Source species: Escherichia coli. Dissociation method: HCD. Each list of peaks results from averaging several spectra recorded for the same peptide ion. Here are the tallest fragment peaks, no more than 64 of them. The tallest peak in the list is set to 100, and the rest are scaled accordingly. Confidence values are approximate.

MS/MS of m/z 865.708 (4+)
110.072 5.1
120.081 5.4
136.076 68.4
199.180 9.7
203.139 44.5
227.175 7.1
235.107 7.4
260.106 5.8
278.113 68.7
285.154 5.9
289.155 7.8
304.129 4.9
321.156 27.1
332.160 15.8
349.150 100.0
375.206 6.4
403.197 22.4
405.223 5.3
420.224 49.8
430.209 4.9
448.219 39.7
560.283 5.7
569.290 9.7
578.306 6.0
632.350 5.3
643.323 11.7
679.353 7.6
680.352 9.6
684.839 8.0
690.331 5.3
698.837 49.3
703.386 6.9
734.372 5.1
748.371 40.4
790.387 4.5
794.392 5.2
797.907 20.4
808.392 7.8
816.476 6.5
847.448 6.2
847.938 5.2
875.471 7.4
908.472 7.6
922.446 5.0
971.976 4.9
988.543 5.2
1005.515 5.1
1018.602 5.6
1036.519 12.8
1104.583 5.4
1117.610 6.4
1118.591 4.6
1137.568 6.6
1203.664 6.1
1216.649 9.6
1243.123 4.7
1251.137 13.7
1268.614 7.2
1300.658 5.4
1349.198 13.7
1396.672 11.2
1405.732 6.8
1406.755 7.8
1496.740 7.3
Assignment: GGYAVPAFNIHNLETMQVVVETAANLHAPVIIA
Match confidence: probable, 90%
Modified residues: none | Molecular formula: C157H247N41O45S | Calculated mass: 3458.8020 Da | Share of listed intensity explained: 53% | Bond coverage: 7 of 32 | Taxon: Escherichia coli | Order not shown by the fragments: G1-Y3, P6-Q17, V19-A23, A24-I31, I32-A33
What each peak is: 110.072 immonium H, 120.081 immonium F, 136.076 immonium Y, 199.180 int II-CO, 203.139 y2, 227.175 int II, 235.107 int YA, 260.106 b3-H2O, 278.113 b3, 321.156 a4, 349.150 b4, 375.206 int FNI, 405.223 int HAPV, 420.224 a5, 430.209 b5-H2O, 448.219 b5, 680.352 int PAFNIH, 922.446 b17^2+, 971.976 b18^2+, 1018.602 y10